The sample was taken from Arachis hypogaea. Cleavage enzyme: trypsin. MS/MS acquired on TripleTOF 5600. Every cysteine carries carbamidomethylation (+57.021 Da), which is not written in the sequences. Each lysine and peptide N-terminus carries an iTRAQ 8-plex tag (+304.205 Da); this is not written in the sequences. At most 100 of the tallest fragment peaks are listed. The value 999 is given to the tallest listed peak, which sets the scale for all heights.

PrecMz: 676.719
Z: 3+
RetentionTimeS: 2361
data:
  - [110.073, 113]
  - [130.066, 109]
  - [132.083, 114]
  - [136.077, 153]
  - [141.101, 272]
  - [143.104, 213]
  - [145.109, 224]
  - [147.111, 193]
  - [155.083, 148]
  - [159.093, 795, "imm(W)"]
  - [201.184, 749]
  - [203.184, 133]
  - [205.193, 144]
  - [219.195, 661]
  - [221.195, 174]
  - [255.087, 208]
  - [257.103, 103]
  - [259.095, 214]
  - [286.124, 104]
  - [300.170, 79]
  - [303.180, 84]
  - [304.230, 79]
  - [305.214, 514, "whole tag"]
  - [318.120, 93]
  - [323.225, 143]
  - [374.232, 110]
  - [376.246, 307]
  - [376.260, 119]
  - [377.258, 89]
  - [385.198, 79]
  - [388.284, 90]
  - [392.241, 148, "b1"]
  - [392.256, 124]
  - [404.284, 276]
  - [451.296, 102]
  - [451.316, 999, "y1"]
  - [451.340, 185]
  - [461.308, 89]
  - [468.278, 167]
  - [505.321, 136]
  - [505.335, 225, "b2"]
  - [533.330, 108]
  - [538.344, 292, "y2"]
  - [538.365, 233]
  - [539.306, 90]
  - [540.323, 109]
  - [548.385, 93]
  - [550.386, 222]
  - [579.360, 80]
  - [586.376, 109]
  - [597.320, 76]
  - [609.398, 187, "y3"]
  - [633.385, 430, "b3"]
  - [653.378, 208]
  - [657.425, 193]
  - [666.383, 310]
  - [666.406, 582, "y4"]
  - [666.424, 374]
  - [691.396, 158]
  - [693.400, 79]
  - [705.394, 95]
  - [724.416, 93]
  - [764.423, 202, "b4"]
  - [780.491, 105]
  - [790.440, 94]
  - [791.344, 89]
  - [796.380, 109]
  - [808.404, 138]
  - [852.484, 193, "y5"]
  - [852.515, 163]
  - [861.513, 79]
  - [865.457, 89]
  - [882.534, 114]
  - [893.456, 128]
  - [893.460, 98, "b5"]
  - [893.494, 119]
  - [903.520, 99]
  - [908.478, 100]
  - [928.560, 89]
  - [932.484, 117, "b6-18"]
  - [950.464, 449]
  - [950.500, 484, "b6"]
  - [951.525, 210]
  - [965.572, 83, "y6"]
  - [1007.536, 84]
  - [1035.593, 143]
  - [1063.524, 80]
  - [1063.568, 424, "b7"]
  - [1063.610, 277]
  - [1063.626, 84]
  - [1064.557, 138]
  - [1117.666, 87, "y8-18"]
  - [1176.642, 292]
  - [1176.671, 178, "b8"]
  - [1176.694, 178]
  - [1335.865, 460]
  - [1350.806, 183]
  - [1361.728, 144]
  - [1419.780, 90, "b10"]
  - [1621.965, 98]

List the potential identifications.
SIQMEGLLWGASK, 99%

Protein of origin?
Translation elongation factor EF1B beta/delta subunit guanine nucleotide exchange domain-containing protein (Ahy_B03g068326, A0A445A9D0), residues 158 to 170.

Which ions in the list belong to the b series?
b1, b2, b3, b4, b5, b6, b7, b8 and b10.